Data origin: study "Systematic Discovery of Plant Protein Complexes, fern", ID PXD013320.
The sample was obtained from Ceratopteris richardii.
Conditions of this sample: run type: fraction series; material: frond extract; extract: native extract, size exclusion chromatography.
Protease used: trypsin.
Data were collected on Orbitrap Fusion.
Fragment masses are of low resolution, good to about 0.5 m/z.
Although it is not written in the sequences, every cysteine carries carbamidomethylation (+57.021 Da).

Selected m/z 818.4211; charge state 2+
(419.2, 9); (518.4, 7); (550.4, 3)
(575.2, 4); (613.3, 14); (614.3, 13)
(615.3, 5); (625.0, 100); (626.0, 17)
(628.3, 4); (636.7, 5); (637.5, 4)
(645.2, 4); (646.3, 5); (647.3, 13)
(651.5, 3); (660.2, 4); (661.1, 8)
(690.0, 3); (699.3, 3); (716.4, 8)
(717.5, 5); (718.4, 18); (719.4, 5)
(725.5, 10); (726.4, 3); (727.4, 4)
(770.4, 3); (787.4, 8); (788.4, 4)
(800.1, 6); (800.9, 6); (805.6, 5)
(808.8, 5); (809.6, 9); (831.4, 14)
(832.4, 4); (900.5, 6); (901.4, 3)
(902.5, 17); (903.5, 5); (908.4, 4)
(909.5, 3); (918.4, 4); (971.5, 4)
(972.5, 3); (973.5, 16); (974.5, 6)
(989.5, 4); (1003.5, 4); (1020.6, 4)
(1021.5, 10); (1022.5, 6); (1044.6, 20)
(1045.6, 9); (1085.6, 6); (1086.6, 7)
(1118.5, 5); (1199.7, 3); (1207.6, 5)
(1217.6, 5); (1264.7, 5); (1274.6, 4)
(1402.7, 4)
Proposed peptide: SVANGYAAALAEVGQSK (confidence 0.99)
Modifications: none
Calculated mass: 1634.8264 Da
Precursor mass error: +0.8 ppm
Explained intensity: 47%
Backbone bonds with an ion: 14 of 16
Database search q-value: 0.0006
Source protein: Uncharacterized protein (KP509_36G009700, A0A8T2QB01)
Position in protein: 76-92
Marked peaks: [(419.2, "y4"), (518.4, "y5"), (647.3, "y6"), (718.4, "y7"), (831.4, "y8"), (902.5, "y9"), (973.5, "y10"), (1044.6, "y11"), (1207.6, "y12"), (1264.7, "y13"), (690.0, "y14^2"), (725.5, "y15^2"), (918.4, "b10"), (989.5, "b11"), (1118.5, "b12"), (1217.6, "b13"), (1274.6, "b14"), (1402.7, "b15"), (575.2, "b6-NH3"), (645.2, "b7-H2O"), (646.3, "b7-NH3"), (716.4, "b8-H2O"), (787.4, "b9-H2O"), (900.5, "b10-H2O"), (971.5, "b11-H2O"), (1199.7, "b13-H2O"), (809.6, "precursor-H2O^2"), (719.4, "y7 13C"), (832.4, "y8 13C"), (903.5, "y9 13C"), (974.5, "y10 13C"), (1045.6, "y11 13C")]